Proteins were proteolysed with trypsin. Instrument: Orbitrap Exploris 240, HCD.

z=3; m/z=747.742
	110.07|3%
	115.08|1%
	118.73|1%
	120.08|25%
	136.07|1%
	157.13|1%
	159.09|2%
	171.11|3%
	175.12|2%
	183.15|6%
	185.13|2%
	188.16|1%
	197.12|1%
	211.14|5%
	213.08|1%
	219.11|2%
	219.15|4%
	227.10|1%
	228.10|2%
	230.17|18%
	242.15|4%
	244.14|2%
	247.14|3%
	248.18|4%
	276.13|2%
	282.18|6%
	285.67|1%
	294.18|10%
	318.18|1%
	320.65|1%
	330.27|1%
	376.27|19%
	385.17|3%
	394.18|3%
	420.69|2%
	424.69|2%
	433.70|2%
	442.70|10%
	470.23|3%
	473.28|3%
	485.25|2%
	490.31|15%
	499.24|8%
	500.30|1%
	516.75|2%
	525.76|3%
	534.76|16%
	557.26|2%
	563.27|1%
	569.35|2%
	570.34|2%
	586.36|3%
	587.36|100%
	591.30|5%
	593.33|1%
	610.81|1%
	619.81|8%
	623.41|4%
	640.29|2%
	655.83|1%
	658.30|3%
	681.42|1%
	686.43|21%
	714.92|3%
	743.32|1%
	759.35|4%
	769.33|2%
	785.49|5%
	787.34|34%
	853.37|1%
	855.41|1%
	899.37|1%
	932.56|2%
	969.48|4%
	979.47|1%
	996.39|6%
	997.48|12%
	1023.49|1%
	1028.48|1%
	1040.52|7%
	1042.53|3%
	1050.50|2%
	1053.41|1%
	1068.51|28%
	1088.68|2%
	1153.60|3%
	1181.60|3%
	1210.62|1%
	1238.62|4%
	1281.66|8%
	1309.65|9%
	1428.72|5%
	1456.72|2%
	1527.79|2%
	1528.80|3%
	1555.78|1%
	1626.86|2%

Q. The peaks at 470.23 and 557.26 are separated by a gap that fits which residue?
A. Gap: 87.03 | Match: serine (S) | Residue mass: 87.03

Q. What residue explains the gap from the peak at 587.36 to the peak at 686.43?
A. The two peaks differ by 99.07; this matches valine (V), residue mass 99.07.

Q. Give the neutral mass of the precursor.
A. 2240.204 Da, the result of (m/z minus 1.00728) times 3.

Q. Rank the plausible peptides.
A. RSPESTEPLALGAFVVPNK(+229.16) 99%

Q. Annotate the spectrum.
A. {"y1": 376.27, "y2": 490.31, "y3": 587.36, "y3 2+": 294.18, "y4": 686.43, "y5": 785.49, "y6": 932.56, "b2": 244.14, "b4": 470.23, "b5": 557.26, "b6": 658.30, "b7": 787.34, "b7 2+": 394.18, "b8 2+": 442.70, "b9": 997.48, "b9 2+": 499.24, "b10": 1068.51, "b10 2+": 534.76, "b11": 1181.60, "b11 2+": 591.30, "b12": 1238.62, "b12 2+": 619.81, "b13": 1309.65, "b14": 1456.72, "b15": 1555.78, "y2-NH3": 473.28, "y3-H2O": 569.35, "y3-NH3": 570.34, "y3-NH3 2+": 285.67, "b6-H2O": 640.29, "b6-H2O 2+": 320.65, "b7-H2O": 769.33, "b7-H2O 2+": 385.17, "b8-H2O 2+": 433.70, "b9-H2O": 979.47, "b10-H2O": 1050.50, "b10-H2O 2+": 525.76, "b12-H2O 2+": 610.81, "a7": 759.35, "a9": 969.48, "a10": 1040.52, "a11": 1153.60, "a12": 1210.62, "a13": 1281.66, "a14": 1428.72, "a15": 1527.79, "internal LA-CO": 157.13, "internal LG": 171.11, "internal PL-CO": 183.15, "internal LA": 185.13, "internal VP": 197.12, "internal PL": 211.14, "internal AF": 219.11, "internal FV-CO": 219.15, "internal PE": 227.10, "internal ALG": 242.15, "internal FV": 247.14, "internal GAF": 276.13, "internal PLA": 282.18, "internal AFV": 318.18, "Imm-F": 120.08, "tag ion": 230.17, "a15 M+1": 1528.80}

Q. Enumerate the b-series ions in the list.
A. b2, b4, b5, b6, b7, b8, b9, b10, b11, b12, b13, b14 and b15.

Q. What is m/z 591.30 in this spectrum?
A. The signal at m/z 591.30 is annotated b11 2+: the first 11 residues (RSPESTEPLAL), charge 2+.

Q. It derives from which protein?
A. Nuclease EXOG, mitochondrial (Exog, Q8C163), residues 236 to 254.

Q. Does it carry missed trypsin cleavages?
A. Missed cleavage count: 1; located after R1.